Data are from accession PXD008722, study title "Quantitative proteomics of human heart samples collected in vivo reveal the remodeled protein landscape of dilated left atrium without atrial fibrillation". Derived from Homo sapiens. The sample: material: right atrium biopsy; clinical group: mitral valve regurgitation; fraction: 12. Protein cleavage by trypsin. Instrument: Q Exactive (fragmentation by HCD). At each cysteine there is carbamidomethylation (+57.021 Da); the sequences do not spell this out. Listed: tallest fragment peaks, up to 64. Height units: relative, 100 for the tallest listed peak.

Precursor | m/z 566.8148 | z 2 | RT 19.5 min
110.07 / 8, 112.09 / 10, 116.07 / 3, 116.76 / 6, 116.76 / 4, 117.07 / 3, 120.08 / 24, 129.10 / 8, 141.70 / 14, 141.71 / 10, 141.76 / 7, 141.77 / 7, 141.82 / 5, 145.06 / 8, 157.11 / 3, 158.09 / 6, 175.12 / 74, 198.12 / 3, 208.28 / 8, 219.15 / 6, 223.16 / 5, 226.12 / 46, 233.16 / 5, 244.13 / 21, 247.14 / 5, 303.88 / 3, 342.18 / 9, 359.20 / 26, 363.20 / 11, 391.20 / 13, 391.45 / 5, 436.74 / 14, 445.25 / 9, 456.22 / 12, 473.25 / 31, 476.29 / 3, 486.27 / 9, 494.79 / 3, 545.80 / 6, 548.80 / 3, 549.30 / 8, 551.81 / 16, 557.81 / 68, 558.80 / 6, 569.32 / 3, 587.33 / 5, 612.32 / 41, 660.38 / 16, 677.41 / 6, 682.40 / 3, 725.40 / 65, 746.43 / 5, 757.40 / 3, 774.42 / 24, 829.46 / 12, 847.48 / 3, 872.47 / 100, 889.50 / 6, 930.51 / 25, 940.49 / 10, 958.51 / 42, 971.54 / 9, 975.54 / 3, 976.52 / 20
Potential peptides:
1) GSVFLRNPSR 99%
Elemental formula: C49H81N17O14
Calculated monoisotopic mass: 1131.6149 Da
Mass error: +0.1 ppm
Explained intensity: 79%
Bonds covered: 6 of 9
Precursor neutral mass: 1131.615 Da
Order taken from the database: G1-S2, L5-R6, P8-S9
Explained peaks: 112.09 immonium R-NH3, 117.07 a2, 120.08 immonium F, 145.06 b2, 157.11 y1-H2O, 158.09 y1-NH3, 175.12 y1, 219.15 internal VF-CO, 226.12 b3-H2O, 244.13 b3, 247.14 internal VF, 342.18 y3-NH3, 359.20 y3, 363.20 y6-NH3 2+, 391.20 b4, 436.74 y7-NH3 2+, 445.25 y7 2+, 456.22 y4-NH3, 473.25 y4, 486.27 b5-H2O, 494.79 y8 2+, 557.81 precursor-H2O 2+, 612.32 y5-NH3, 660.38 b6, 725.40 y6-NH3, 746.43 a7, 757.40 b7-NH3, 774.42 b7, 872.47 y7-NH3, 889.50 y7, 930.51 a9, 940.49 b9-H2O, 958.51 b9, 971.54 y8-NH3